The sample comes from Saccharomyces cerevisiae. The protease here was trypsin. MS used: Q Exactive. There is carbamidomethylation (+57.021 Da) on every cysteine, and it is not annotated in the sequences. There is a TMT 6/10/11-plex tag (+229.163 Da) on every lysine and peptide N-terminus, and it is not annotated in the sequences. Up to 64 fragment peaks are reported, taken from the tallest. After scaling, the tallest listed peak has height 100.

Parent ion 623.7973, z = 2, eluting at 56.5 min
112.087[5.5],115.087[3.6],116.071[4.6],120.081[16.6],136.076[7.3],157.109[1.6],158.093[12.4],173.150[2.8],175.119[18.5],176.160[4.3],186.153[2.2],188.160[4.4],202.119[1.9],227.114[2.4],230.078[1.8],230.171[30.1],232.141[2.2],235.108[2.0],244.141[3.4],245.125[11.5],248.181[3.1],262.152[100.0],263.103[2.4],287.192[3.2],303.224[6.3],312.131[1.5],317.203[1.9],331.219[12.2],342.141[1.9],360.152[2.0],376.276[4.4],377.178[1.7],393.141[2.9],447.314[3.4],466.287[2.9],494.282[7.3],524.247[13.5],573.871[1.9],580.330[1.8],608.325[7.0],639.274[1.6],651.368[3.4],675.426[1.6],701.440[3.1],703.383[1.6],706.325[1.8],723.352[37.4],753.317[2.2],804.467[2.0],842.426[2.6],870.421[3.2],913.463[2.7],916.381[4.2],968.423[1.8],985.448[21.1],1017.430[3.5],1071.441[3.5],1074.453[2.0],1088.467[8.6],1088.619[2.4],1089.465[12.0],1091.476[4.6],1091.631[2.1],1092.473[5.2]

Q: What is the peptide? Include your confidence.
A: TYNDFDSR 0.99

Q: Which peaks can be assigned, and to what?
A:
- 175.119: y1 +R
- 262.152: y2 +S
- 377.178: y3 +D
- 524.247: y4 +F
- 639.274: y5 +D
- 753.317: y6 +N
- 916.381: y7 +Y
- 331.219: b1 +T
- 494.282: b2 +Y
- 608.325: b3 +N
- 723.352: b4 +D
- 870.421: b5 +F
- 985.448: b6 +D
- 157.109: y1-H2O
- 158.093: y1-NH3
- 244.141: y2-H2O
- 245.125: y2-NH3
- 360.152: y3-NH3
- 706.325: b4-NH3
- 968.423: b6-NH3
- 303.224: a1
- 466.287: a2
- 580.330: a3
- 842.426: a5
- 230.078: int(ND)
- 235.108: int(DF-CO)
- 263.103: int(DF)
- 393.141: int(YND)
- 112.087: immonium R-NH3
- 120.081: immonium F
- 136.076: immonium Y
- 230.171: cleaved tag

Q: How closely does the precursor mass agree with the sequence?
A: Since the calculated m/z is 623.7987, the error works out to -2.3 ppm.

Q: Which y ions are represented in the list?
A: y1, y2, y3, y4, y5, y6 and y7.

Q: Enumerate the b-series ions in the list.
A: b1, b2, b3, b4, b5 and b6.